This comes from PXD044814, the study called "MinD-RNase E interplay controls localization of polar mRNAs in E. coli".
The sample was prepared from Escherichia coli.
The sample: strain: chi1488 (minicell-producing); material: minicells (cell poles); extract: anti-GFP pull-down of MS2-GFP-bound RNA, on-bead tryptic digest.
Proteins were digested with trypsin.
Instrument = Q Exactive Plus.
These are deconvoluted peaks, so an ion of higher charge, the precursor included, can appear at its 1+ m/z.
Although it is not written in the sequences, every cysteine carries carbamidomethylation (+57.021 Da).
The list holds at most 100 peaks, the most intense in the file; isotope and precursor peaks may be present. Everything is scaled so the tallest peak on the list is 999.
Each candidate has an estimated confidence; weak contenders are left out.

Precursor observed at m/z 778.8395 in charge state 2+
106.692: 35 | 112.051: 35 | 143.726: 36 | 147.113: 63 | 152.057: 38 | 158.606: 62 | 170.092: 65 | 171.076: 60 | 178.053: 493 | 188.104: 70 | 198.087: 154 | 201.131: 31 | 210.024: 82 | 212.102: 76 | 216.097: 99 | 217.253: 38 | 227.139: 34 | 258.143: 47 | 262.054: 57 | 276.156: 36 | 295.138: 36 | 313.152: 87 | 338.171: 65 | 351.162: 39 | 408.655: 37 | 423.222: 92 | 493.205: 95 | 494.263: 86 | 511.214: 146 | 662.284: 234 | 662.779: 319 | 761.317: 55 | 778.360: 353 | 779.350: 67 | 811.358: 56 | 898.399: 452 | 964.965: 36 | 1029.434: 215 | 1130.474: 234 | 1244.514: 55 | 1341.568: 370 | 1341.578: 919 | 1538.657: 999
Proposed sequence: QSPNTMSDMAAFEK (confidence 99%)
Error: -0.1 ppm | Explained intensity: 52% | Bond coverage: 10 of 13 | Observed mass: 1555.664 Da | Residues whose order the peaks leave open: Q1-S2, D8-A10
Interpreted peaks: 147.113 y1 | 276.156 y2 | 423.222 y3 | 494.263 y4 | 811.358 y7 | 898.399 y8 | 1029.434 y9 | 1130.474 y10 | 1244.514 y11 | 1341.578 y12 | 216.097 b2 | 313.152 b3 | 258.143 y2-H2O | 662.284 y12-H2O(2+) | 662.779 y12-NH3(2+) | 198.087 b2-H2O | 295.138 b3-H2O | 511.214 b5-NH3 | 188.104 a2 | 212.102 internal-PN